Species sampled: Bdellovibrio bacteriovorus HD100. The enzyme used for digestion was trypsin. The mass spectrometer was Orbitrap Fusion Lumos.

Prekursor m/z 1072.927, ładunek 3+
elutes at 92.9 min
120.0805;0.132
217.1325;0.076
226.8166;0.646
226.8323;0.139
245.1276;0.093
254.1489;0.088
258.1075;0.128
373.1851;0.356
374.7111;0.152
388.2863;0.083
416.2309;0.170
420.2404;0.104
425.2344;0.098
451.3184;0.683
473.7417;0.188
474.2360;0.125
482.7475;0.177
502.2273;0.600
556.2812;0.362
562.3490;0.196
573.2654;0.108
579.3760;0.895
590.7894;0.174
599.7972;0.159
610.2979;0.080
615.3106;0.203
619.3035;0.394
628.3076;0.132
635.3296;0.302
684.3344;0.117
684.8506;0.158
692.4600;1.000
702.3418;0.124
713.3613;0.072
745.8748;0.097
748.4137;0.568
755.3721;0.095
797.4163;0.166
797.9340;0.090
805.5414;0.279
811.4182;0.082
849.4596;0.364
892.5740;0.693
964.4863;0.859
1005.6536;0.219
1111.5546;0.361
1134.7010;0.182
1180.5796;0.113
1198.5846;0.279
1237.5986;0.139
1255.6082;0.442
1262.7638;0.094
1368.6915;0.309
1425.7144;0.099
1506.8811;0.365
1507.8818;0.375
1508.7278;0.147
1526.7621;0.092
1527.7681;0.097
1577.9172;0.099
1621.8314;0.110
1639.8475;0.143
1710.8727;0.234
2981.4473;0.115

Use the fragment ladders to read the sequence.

Precursor (3+) at m/z 1072.927: neutral mass 3215.759 Da.

y series, reading in from the C-terminus, initial value water plus a proton (19.018):
y1 451.3184: +432.3006 = K(+304.21)
y2 579.3760: +128.0576 = Q
y3 692.4600: +113.0840 = L/I
y4 805.5414: +113.0814 = L/I
y5 892.5740: +87.0326 = S
y6 1005.6536: +113.0796 = L/I
y7 1134.7010: +129.0474 = E
y8 1262.7638: +128.0628 = Q
y10 1506.8811: +244.1173 = maybe F + P, or L/I + M; order not shown
y11 1577.9172: +71.0361 = A
Delta (MH+ - last y): 1638.85 = a gap that this step does not resolve

b ladder as read from the N-terminus, with a proton (1.007) as the base:
b1 420.2404: +419.2331 = D with the terminal +304.21
b3 635.3296: +215.0892 = maybe N + T, or Q + S; order not shown
b4 748.4137: +113.0841 = L/I
b5 849.4596: +101.0459 = T
b6 964.4863: +115.0267 = D
b7 1111.5546: +147.0683 = F
b8 1198.5846: +87.0300 = S
b9 1255.6082: +57.0236 = G
b10 1368.6915: +113.0833 = L/I
b11 1425.7144: +57.0229 = G
b12 1526.7621: +101.0477 = T
b13 1639.8475: +113.0854 = L/I
b14 1710.8727: +71.0252 = A

These steps get as far as (tmtpro)-D[gap 215.0892]LTDFSGLGTLA[gap 244.1173]QELSLLQK(tmtpro), leaving the gaps open. Each L may be isoleucine.

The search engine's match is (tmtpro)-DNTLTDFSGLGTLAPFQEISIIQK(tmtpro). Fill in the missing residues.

The gap of 215.0892 is NT, calculated 215.091.
The gap of 244.1173 is PF, calculated 244.121.
The peptide's calculated mass is 3215.757 Da.

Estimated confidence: 0.99
Labelled peaks:
451.3184	y1
579.3760	y2
692.4600	y3
805.5414	y4
892.5740	y5
1005.6536	y6
1134.7010	y7
1262.7638	y8
1506.8811	y10
1577.9172	y11
420.2404	b1
635.3296	b3
748.4137	b4
849.4596	b5
964.4863	b6
1111.5546	b7
1198.5846	b8
1255.6082	b9
1368.6915	b10
1425.7144	b11
1526.7621	b12
1639.8475	b13
1710.8727	b14
562.3490	y2-17
1180.5796	b8-18
1237.5986	b9-18
1621.8314	b13-18
217.1325	PF-28 internal
245.1276	PF internal
258.1075	QE internal
373.1851	PFQ internal
502.2273	PFQE internal
615.3106	PFQEI internal
702.3418	PFQEIS internal
120.0805	imm F
1507.8818	y10+i
1527.7681	b12+i